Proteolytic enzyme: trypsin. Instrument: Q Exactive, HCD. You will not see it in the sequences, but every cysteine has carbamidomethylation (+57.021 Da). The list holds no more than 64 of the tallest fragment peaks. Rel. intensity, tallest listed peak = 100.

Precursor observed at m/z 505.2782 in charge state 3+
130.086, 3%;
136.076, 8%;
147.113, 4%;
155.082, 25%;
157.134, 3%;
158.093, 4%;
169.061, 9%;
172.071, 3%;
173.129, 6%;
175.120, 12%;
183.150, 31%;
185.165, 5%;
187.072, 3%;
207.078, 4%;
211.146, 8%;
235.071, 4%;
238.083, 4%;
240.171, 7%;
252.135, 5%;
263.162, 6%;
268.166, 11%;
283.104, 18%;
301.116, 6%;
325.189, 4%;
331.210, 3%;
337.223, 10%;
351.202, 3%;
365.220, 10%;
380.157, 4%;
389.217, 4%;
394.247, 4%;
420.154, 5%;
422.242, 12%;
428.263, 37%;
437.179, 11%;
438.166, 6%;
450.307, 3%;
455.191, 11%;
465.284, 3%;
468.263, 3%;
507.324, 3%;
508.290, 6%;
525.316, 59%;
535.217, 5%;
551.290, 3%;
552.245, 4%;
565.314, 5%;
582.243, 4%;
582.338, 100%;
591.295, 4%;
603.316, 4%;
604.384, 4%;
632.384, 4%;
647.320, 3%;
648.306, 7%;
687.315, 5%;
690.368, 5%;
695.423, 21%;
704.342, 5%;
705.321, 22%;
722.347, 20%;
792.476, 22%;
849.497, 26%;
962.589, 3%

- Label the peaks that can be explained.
  y1 = 175.120, y3 = 331.210, y4 = 428.263, y5 = 525.316, y5²⁺ = 263.162, y6 = 582.338, y7 = 695.423, y8 = 792.476, y9 = 849.497, y10 = 962.589, b2 = 187.072, b3 = 301.116, b5 = 455.191, b6 = 552.245, b8 = 722.347, y1-NH3 = 158.093, y5-NH3 = 508.290, y6-NH3 = 565.314, b2-H2O = 169.061, b3-H2O = 283.104, b4-H2O = 380.157, b5-H2O = 437.179, b5-NH3 = 438.166, b6-NH3 = 535.217, b7-H2O = 647.320, b7-NH3 = 648.306, b8-H2O = 704.342, b8-NH3 = 705.321, int(PG) = 155.082, int(GN) = 172.071, int(PL-CO) = 183.150, int(PL) = 211.146, int(PGP) = 252.135, int(GPL) = 268.166, int(GPLG) = 325.189, int(PPGV) = 351.202, int(PGPL) = 365.220, int(PGPLG) = 422.242

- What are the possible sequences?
  EGNPGPLGPIGPPGVR
Estimated probability: 99%

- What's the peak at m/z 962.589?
  The annotation at m/z 962.589 is y10, which stands for the last 10 residues (LGPIGPPGVR), charge 1+.

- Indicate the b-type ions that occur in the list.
  b2, b3, b5, b6 and b8.

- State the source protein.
  Collagen alpha-2(V) chain (Col5a2, Q3U962), residues 1185 to 1200.